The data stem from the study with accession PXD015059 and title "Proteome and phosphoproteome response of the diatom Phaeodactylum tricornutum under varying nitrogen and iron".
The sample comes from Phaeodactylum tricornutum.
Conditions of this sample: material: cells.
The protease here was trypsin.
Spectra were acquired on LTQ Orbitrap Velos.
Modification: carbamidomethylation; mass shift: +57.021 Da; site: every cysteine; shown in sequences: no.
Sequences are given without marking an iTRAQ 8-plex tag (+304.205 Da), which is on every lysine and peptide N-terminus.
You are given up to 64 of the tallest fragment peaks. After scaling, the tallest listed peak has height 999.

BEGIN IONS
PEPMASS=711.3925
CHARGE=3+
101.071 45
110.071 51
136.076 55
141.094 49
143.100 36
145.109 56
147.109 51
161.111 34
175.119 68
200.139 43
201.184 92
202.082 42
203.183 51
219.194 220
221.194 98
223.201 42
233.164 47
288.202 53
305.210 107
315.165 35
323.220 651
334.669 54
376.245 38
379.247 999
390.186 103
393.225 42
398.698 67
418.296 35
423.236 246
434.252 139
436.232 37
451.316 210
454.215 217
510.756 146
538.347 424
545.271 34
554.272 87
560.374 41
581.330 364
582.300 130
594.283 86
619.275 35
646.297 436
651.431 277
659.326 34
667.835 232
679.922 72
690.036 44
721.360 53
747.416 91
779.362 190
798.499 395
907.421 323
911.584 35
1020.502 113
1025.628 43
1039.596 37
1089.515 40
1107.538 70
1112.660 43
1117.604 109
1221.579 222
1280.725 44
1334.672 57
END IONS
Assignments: 538.347 (y2); 798.499 (y4); 907.421 (b5); 651.431 (y3); 1221.579 (b8); 451.316 (y1); 779.362 (b4); 434.252 (b1); 1020.502 (b6); 305.210 (tag ion); 594.283 (b2); 1107.538 (b7); 1334.672 (b9); 101.071 (Q immonium); 1112.660 (y7); 1025.628 (y6); 1089.515 (b7-H2O); 911.584 (y5); 315.165 (LSN internal)
Ranking: {"ECGQQLSNIFLSK": "99%"}
Modifications: only the fixed ones; Chemical formula: C79[13C]14H154N24[15N]2O28S; Calculated mass: 2131.1557 Da; Mass error: -0.0 ppm; Bonds covered: 11 of 12; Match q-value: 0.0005; Protein's organism: Phaeodactylum tricornutum; Order taken from the database: G3-Q4